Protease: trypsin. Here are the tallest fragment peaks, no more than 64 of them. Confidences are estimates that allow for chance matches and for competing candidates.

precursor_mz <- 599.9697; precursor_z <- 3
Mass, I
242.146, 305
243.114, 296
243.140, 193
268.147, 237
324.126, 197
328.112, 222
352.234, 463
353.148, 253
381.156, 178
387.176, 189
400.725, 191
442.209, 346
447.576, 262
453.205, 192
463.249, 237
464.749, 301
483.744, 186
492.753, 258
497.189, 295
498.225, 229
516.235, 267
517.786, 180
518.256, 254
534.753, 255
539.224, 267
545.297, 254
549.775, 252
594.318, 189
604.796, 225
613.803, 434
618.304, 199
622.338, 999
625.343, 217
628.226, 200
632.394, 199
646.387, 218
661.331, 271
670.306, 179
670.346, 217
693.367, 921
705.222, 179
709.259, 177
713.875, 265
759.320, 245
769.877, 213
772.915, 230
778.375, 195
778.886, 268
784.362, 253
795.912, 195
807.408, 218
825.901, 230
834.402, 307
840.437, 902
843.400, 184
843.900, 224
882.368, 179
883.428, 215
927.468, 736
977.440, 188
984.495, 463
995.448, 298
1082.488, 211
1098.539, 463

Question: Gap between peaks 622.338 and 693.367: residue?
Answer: Delta = 71.029; match: alanine (A) (residue mass 71.037).

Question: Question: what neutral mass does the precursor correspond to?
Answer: Neutral mass: 1796.887 Da; formula: (m/z − 1.00728) × 3.

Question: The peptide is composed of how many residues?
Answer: The peptide is 17 residues long.

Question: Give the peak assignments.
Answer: 622.338 -> y5 | 693.367 -> y6 | 840.437 -> y7 | 927.468 -> y8 | 984.495 -> y9 | 492.753 -> y9^2 | 1098.539 -> y10 | 549.775 -> y10^2 | 613.803 -> y12^2 | 670.346 -> y13^2 | 713.875 -> y14^2 | 778.375 -> y15^2 | 483.744 -> y9-H2O^2 | 604.796 -> y12-H2O^2 | 661.331 -> y13-H2O^2 | 769.877 -> y15-NH3^2 | 834.402 -> y16-NH3^2

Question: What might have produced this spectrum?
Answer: IEESLGANGSFAGDKFR (99%)

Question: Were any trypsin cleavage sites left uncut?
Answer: Uncut after K15; total 1.

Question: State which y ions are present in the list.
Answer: y5, y6, y7, y8, y9, y10, y12, y13, y14 and y15.